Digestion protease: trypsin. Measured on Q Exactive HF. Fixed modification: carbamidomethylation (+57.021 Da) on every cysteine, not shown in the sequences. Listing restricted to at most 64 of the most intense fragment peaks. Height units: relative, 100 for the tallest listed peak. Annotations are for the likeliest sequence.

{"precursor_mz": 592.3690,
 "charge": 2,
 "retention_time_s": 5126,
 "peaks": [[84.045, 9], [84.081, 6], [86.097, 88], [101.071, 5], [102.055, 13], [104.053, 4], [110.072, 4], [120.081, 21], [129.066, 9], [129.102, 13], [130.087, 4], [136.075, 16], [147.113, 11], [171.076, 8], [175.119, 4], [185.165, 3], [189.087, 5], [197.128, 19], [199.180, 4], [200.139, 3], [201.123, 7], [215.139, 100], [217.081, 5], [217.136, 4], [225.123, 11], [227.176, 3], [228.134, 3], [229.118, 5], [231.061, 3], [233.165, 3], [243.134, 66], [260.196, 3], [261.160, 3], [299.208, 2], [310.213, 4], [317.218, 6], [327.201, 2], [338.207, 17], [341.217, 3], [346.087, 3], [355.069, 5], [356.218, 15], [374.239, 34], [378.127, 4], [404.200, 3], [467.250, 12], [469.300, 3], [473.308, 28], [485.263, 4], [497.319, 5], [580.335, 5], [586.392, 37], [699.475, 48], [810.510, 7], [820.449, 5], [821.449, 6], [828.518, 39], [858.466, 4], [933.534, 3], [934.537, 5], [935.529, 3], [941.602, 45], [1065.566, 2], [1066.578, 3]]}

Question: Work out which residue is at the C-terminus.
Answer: The residue is lysine (K).

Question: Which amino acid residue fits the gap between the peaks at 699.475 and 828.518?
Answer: Taking the difference yields 129.043, in agreement with glutamate (E), residue mass 129.043.

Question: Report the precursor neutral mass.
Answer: 1182.723 Da, i.e. (m/z − 1.00728) × 2.

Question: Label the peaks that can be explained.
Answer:
147.113	y1 +K
260.196	y2 +L
317.218	y3 +G
374.239	y4 +G
473.308	y5 +V
586.392	y6 +L
699.475	y7 +L
828.518	y8 +E
941.602	y9 +L
243.134	b2 +EI
356.218	b3 +L
485.263	b4 +E
129.102	y1-H2O
130.087	y1-NH3
299.208	y3-H2O
225.123	b2-H2O
338.207	b3-H2O
467.250	b4-H2O
580.335	b5-H2O
102.055	a1
215.139	a2
199.180	internal-IL-CO
227.176	internal-IL
228.134	internal-GGL
327.201	internal-LVGG
469.300	internal-ILEL
84.045	immonium E-H2O
84.081	immonium K-NH3
86.097	immonium L/I

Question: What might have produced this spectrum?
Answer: EILELLVGGLK
Probability correct: 99%
Next best: none

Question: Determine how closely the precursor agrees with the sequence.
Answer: Calculation gives m/z 592.3685, hence an error of +0.9 ppm.

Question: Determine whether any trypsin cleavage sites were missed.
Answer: Missed cleavages: none.